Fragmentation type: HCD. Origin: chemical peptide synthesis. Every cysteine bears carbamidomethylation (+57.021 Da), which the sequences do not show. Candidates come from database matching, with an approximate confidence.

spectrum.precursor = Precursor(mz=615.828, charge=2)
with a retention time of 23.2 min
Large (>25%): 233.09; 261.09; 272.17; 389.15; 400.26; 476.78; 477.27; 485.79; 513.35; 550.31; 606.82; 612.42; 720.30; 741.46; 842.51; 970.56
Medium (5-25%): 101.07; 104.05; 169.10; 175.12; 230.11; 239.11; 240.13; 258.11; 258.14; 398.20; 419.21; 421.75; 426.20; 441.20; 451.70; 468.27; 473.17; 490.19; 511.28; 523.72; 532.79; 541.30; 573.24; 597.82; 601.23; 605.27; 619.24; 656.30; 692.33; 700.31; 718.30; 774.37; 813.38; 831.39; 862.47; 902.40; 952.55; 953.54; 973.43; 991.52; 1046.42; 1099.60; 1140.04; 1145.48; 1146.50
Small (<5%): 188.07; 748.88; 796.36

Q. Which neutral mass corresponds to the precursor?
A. Computed: 1229.641 Da. Method: (m/z − 1.00728) × 2.

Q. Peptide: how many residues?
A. The peptide is 10 residues long.

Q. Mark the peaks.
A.
ion	m/z
y1	175.12
y2	272.17
y3	400.26
y4	513.35
y5	612.42
y6	741.46
y7	842.51
y7++	421.75
y8	970.56
y8++	485.79
y9	1099.60
y9++	550.31
b2	261.09
b3	389.15
b4	490.19
b5	619.24
b6	718.30
b7	831.39
y8-H2O	952.55
y8-NH3	953.54
y8-H2O++	476.78
y8-NH3++	477.27
y9-H2O++	541.30
b4-NH3	473.17
b5-H2O	601.23
b7-H2O	813.38
a2	233.09
prec-H2O++	606.82
internal QT	230.11
internal EQ	258.11
immonium Q	101.07
immonium M	104.05

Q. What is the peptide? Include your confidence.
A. MEQTEVLKPR
Match probability: 0.99

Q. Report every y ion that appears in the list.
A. y1, y2, y3, y4, y5, y6, y7, y8 and y9.